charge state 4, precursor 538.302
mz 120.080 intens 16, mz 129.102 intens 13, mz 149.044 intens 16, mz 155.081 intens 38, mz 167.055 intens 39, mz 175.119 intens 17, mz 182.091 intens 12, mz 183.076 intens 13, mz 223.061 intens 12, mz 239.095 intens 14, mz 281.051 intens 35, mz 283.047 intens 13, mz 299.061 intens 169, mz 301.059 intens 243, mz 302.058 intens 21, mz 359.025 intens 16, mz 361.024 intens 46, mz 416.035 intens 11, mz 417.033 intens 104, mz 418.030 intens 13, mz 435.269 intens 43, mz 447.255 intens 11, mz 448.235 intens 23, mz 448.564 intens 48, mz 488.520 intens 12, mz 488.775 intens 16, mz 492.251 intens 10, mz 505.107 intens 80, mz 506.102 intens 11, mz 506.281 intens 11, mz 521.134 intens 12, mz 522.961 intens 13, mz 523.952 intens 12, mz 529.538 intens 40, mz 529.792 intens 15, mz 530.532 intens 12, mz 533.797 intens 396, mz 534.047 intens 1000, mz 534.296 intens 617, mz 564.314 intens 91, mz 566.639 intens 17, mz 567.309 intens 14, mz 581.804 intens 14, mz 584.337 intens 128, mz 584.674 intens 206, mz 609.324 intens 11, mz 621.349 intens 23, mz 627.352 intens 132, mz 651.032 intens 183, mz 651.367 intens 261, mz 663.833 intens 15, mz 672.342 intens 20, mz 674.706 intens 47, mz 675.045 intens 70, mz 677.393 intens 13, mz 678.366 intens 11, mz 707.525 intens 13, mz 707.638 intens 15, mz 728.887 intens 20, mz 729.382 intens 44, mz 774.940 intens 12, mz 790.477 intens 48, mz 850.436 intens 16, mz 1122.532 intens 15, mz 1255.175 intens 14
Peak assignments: 175.119 [y1]; 435.269 [y3]; 564.314 [y4]; 677.393 [y5]; 790.477 [y6]; 584.337 [y15^3+]; 627.352 [y16^3+]; 651.032 [y17^3+]; 674.706 [y18^3+]; 506.281 [y18^4+]; 774.940 [y13-17^2+]; 182.091 [b2-18]; 183.076 [b2-17]; 672.342 [b13-17^2+]; 728.887 [b14-17^2+]; 533.797 [prec-18^4+]; 534.047 [prec-17^4+]; 155.081 [int. PG]; 120.080 [imm(F)]; 534.296 [prec-17^4+ isotope]; 584.674 [y15^3+ isotope]; 651.367 [y17^3+ isotope]; 675.045 [y18^3+ isotope]
Peptide matches:
1) QAAEGKPRPRPGDLIEIFR [0.99]
Modifications: none
Chemical formula: C95H156N30O27
Matched intensity: 72%
Organism: Homo sapiens
Residues the ladder does not order: G5-D13, I17-F18

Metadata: The origin of the sample is Homo sapiens. Digestion enzyme: trypsin. Fragmentation used: HCD.